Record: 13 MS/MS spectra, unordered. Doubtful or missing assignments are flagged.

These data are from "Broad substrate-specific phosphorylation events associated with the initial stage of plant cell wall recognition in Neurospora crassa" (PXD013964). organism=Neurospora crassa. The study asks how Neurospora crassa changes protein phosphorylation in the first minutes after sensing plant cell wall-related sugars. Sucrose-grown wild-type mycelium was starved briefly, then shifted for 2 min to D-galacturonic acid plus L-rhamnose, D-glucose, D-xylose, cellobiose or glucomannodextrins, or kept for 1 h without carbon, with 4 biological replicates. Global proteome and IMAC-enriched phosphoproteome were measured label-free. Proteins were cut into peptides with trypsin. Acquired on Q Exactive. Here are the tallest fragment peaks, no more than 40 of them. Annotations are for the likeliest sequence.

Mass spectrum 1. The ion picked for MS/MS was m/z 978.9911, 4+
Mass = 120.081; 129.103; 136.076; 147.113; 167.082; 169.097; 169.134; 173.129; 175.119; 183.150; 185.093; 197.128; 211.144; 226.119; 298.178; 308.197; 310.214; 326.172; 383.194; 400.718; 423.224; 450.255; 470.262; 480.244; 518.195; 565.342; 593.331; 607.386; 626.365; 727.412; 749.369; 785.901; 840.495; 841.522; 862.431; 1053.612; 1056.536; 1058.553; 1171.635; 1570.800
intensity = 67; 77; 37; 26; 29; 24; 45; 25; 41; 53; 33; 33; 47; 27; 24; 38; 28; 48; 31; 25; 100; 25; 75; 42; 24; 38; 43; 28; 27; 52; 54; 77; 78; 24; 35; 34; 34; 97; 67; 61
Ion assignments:
147.113 y1
470.262 y4
626.365 y5
727.412 y6
840.495 y7
1053.612 y9
1570.800 y14
785.901 y14++
211.144 b2
310.214 b3
607.386 b6
1058.553 b10
1171.635 b11
129.103 y1-H2O
183.150 a2
167.082 int PS-H2O
169.134 int PV-CO
185.093 int PS
197.128 int PV
298.178 int PSI
308.197 int LPP
326.172 int PID
383.194 int PIDG
423.224 int PPID
480.244 int PPIDG
518.195 int PSSMD
593.331 int PPIDGI
136.076 imm(Y)
Candidates, best first:
- IPVPSIYSSNLPPIDGISS[+79.9663]PVEPSSMDNVLTRPPEK, probability 55%
- IPVPSIYSSNLPPIDGIS[+79.9663]SPVEPSSMDNVLTRPPEK, probability 30%

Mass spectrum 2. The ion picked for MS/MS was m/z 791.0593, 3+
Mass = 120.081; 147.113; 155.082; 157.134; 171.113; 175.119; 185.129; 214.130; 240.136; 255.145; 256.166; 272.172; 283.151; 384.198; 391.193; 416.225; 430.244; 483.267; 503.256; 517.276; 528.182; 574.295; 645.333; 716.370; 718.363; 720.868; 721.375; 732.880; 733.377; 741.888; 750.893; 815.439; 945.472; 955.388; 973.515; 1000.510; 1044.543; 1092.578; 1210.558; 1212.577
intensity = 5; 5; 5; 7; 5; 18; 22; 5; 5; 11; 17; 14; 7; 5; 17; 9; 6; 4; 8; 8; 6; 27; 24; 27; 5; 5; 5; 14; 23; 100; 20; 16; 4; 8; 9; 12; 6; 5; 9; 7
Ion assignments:
175.119 y1
272.172 y2
430.244 y4
517.276 y5
574.295 y6
645.333 y7
716.370 y8
815.439 y9
973.515 y11
1044.543 y12
185.129 b2
256.166 b3
255.145 y2-NH3
1210.558 b13-H2O
157.134 a2
171.113 int VA
Candidates, best first:
- ALAPPSPS[+79.9663]PSVGSVASAVAAGSGTPR, probability 40%
- ALAPPS[+79.9663]PSPSVGSVASAVAAGSGTPR, probability 35%
- ALAPPSPSPS[+79.9663]VGSVASAVAAGSGTPR, probability 10%
- ALAPPSPSPSVGS[+79.9663]VASAVAAGSGTPR, probability 5%

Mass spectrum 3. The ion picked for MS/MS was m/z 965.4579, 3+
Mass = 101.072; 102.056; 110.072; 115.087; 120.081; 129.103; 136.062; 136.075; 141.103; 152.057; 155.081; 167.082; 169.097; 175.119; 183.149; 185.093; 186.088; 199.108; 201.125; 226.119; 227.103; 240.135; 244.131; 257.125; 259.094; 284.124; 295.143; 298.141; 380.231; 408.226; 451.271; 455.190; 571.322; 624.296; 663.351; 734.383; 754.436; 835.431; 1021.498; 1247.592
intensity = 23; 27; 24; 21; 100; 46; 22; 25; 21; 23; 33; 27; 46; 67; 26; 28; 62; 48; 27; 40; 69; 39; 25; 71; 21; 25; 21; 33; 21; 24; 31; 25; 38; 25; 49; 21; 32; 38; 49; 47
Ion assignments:
175.119 y1
451.271 y3
663.351 y5
734.383 y6
835.431 y7
1021.498 y9
1247.592 y11
624.296 y11++
186.088 b2
257.125 b3
141.103 int AP-CO
155.081 int PG
167.082 int SP-H2O
169.097 int AP
185.093 int SP
199.108 int PE-CO
201.125 int IS
226.119 int GAP
227.103 int PE
284.124 int PEG
102.056 imm(E)
120.081 imm(F)
136.075 imm(Y)
Candidates, best first:
- NAAISGAPGPLSPSFLS[+79.9663]PEGETAPDIYR, probability 60%
- NAAISGAPGPLS[+79.9663]PSFLSPEGETAPDIYR, probability 15%
- NAAIS[+79.9663]GAPGPLSPSFLSPEGETAPDIYR, probability 5%
- NAAISGAPGPLSPS[+79.9663]FLSPEGETAPDIYR, probability 5%

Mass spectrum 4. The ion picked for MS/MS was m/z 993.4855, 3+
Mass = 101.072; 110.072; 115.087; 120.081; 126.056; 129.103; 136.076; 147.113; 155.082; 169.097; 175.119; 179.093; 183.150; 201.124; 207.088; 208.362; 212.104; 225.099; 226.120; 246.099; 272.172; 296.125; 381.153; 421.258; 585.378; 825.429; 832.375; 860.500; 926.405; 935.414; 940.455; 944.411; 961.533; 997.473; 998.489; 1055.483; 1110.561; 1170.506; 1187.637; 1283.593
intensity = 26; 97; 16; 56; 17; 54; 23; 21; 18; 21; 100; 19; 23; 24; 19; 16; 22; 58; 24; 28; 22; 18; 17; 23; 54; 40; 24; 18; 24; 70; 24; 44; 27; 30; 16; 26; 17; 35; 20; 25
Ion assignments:
175.119 y1
585.378 y5
860.500 y8
961.533 y9
1187.637 y11
997.473 b9
1110.561 b10
101.072 imm(Q)
110.072 imm(H)
136.076 imm(Y)
Candidates, best first:
- HPPSSYSLQLLLSSNS[+79.9663]PETSSTPLSLR, probability 40%
- HPPSSYSLQLLLS[+79.9663]SNSPETSSTPLSLR, probability 30%
- HPPSSYSLQLLLSS[+79.9663]NSPETSSTPLSLR, probability 15%

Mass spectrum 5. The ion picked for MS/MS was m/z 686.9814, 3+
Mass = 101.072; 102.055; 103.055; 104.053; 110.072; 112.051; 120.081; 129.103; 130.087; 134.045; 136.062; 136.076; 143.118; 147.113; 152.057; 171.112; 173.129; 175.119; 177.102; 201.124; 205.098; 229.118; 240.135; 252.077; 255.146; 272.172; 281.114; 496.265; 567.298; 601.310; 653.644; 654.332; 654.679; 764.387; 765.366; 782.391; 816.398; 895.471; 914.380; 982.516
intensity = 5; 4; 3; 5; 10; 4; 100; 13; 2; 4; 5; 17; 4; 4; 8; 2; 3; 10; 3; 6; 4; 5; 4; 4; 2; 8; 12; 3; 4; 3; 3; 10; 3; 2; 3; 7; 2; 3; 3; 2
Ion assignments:
175.119 y1
272.172 y2
496.265 y4
567.298 y5
654.332 y6
782.391 y7
895.471 y8
982.516 y9
914.380 b7
255.146 y2-NH3
764.387 y7-H2O
765.366 y7-NH3
601.310 b5-H3PO4
816.398 b7-H3PO4
173.129 int SL-CO
201.124 int SL
101.072 imm(Q)
110.072 imm(H)
120.081 imm(F)
136.076 imm(Y)
Candidates, best first:
- IRDS[+79.9663]FSQYSLQSASHPR, probability 75%
- IRDSFS[+79.9663]QYSLQSASHPR, probability 20%

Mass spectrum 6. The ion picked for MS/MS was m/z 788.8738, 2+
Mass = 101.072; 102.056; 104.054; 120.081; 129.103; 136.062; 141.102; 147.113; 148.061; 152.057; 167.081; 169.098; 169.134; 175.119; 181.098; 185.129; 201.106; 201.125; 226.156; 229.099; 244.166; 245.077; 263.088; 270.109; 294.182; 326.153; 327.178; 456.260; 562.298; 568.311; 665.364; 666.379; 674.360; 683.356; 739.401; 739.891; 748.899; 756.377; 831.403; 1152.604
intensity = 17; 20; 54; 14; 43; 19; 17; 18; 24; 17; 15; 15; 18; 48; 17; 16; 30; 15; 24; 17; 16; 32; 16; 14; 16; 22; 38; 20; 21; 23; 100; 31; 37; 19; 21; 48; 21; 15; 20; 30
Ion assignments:
175.119 y1
562.298 y6
1152.604 y12
327.178 b3-H3PO4
739.891 p-H3PO4++
Candidates, best first:
- TRS[+79.9663]PPPLADAATGSR, probability 55%

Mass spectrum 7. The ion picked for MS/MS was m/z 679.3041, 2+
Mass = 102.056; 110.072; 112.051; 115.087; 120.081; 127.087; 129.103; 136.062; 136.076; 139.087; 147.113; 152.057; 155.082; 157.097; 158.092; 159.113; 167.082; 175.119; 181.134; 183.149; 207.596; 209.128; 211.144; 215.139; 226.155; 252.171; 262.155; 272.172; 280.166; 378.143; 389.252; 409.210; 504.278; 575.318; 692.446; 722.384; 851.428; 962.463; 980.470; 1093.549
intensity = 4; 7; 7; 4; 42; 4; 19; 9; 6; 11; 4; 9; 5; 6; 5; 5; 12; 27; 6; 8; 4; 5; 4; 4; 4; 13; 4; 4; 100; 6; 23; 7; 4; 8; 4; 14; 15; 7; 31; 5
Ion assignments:
175.119 y1
389.252 y3
504.278 y4
575.318 y5
722.384 y6
851.428 y7
980.470 y8
1093.549 y9
378.143 b3
158.092 y1-NH3
962.463 y8-H2O
167.082 b2-H3PO4
280.166 b3-H3PO4
409.210 b4-H3PO4
183.149 int PL-CO
211.144 int PL
215.139 int TL
102.056 imm(E)
120.081 imm(F)
Candidates, best first:
- S[+79.9663]PLEEFADTLR, probability 99%
Modified residues: phosphorylation on S1
Residues whose order the peaks leave open: S1-P2, T9-L10

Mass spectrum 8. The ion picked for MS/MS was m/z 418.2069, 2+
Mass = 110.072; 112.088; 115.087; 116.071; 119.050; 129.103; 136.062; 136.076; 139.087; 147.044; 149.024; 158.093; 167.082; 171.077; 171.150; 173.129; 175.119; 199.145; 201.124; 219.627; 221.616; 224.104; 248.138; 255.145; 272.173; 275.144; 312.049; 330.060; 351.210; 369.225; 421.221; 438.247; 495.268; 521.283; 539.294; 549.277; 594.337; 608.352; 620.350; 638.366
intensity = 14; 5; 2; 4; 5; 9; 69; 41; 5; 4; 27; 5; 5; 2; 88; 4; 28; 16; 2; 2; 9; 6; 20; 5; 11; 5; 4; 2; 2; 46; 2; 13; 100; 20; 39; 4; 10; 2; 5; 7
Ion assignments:
175.119 y1
272.173 y2
369.225 y3
199.145 b2
158.093 y1-NH3
255.145 y2-NH3
438.247 y4-H3PO4
219.627 y4-H3PO4++
539.294 y5-H3PO4
638.366 y6-H3PO4
171.150 a2
173.129 int VT-CO
201.124 int VT
112.088 imm(R-NH3)
Candidates, best first:
- VVTS[+79.9663]PPR, probability 99%
Modified residues: phosphorylation on S4
Residues whose order the peaks leave open: T3-S4

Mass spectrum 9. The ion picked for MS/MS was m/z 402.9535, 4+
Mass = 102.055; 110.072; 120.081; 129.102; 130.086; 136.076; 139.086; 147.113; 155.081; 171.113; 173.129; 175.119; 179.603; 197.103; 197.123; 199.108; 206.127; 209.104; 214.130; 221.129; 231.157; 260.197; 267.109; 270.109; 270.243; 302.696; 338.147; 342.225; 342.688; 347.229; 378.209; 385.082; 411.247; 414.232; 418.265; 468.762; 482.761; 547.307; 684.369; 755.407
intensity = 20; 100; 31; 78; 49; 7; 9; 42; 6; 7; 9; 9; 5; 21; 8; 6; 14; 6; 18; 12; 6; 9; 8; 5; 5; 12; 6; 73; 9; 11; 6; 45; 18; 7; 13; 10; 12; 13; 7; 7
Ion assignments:
147.113 y1
260.197 y2
347.229 y3
418.265 y4
547.307 y5
684.369 y6
342.688 y6++
755.407 y7
378.209 y7++
214.130 b2
342.225 b3
129.102 y1-H2O
130.086 y1-NH3
197.103 b2-NH3
411.247 b4-H3PO4
206.127 b4-H3PO4++
414.232 b8-H3PO4++
482.761 b9-H3PO4++
171.113 int PT-CO
199.108 int PT
209.104 int AH
267.109 int HE
338.147 int AHE
102.055 imm(E)
110.072 imm(H)
120.081 imm(F)
Candidates, best first:
- GRKS[+79.9663]PTFAHEASLK, probability 98%
Modified residues: phosphorylation on S4
Residues whose order the peaks leave open: G1-R2, S4-F7

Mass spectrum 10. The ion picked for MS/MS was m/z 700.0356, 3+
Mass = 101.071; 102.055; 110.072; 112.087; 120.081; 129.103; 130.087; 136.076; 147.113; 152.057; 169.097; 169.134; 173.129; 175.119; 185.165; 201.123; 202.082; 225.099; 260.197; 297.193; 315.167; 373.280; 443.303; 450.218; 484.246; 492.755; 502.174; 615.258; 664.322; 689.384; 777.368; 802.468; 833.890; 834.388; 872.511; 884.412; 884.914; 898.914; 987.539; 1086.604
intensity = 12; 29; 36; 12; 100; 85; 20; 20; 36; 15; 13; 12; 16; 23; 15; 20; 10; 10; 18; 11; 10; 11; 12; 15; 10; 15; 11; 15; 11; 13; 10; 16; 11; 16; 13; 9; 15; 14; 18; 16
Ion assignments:
147.113 y1
260.197 y2
373.280 y3
872.511 y8
987.539 y9
1086.604 y10
129.103 y1-H2O
130.087 y1-NH3
315.167 int NSI
102.055 imm(E)
112.087 imm(R-NH3)
120.081 imm(F)
Candidates, best first:
- RKS[+79.9663]FVNSIVDGEEALLLK, probability 45%
- RKSFVNS[+79.9663]IVDGEEALLLK, probability 45%

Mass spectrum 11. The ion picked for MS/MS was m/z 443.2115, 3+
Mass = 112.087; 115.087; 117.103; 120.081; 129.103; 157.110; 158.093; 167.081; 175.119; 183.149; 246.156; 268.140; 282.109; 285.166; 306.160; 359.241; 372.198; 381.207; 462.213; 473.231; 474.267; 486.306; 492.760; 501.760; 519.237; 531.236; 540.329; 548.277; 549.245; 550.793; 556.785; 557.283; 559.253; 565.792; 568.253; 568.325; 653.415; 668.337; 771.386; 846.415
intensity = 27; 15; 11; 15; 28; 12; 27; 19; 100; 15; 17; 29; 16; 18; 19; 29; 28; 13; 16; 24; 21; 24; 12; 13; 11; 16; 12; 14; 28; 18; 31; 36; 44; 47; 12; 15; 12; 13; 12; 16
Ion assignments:
175.119 y1
306.160 y2
568.325 b5
157.110 y1-H2O
158.093 y1-NH3
462.213 y4-H3PO4
549.245 y5-H3PO4
846.415 y8-H3PO4
501.760 y9-H3PO4++
565.792 y10-H3PO4++
568.253 b10-H2O++
540.329 a5
112.087 imm(R-NH3)
Candidates, best first:
- VQRPSLSS[+79.9663]SMR, probability 50%
- VQRPSLSSS[+79.9663]MR, probability 40%
- VQRPSLS[+79.9663]SSMR, probability 5%

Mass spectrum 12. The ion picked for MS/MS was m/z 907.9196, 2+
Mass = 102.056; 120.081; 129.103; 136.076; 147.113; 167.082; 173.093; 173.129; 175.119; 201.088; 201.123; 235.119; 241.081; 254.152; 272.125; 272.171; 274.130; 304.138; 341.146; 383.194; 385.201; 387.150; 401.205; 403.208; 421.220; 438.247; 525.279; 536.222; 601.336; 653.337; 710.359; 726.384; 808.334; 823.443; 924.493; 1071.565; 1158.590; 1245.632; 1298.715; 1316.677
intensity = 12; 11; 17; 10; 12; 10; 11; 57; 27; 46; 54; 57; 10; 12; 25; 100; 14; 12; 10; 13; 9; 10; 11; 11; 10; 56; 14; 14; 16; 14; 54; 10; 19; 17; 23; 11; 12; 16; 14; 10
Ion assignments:
175.119 y1
272.171 y2
536.222 y4
808.334 y8
201.123 b2
401.205 b4
438.247 y4-H3PO4
525.279 y5-H3PO4
653.337 y7-H3PO4
710.359 y8-H3PO4
823.443 y9-H3PO4
924.493 y10-H3PO4
1071.565 y11-H3PO4
1158.590 y12-H3PO4
1245.632 y13-H3PO4
254.152 b3-H2O
383.194 b4-H2O
173.129 a2
173.093 int AE-CO
201.088 int AE
272.125 int AEA
102.056 imm(E)
120.081 imm(F)
Candidates, best first:
- SIAEASSFTLGGASPS[+79.9663]PR, probability 99%
Modified residues: phosphorylation on S16
Residues whose order the peaks leave open: S1-I2, A3-E4, A5-L10, G11-S14, P15-S16

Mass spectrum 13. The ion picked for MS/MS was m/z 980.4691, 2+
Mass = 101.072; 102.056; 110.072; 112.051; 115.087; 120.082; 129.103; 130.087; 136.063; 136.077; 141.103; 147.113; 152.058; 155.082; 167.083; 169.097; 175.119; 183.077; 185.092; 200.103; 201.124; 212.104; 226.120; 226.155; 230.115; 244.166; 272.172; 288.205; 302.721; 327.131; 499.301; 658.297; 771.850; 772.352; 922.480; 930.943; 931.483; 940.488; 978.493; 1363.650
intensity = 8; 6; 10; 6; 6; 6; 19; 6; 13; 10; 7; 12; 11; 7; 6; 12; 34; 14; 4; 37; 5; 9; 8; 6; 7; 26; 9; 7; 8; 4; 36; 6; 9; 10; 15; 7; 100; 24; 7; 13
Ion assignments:
175.119 y1
288.205 y2
499.301 y4
200.103 b2
183.077 b2-NH3
1363.650 b14-H3PO4
931.483 p-H3PO4++
201.124 int SL
212.104 int PN
101.072 imm(Q)
136.077 imm(Y)
Candidates, best first:
- AQYTASTGSSLRAS[+79.9663]PNLR, probability 45%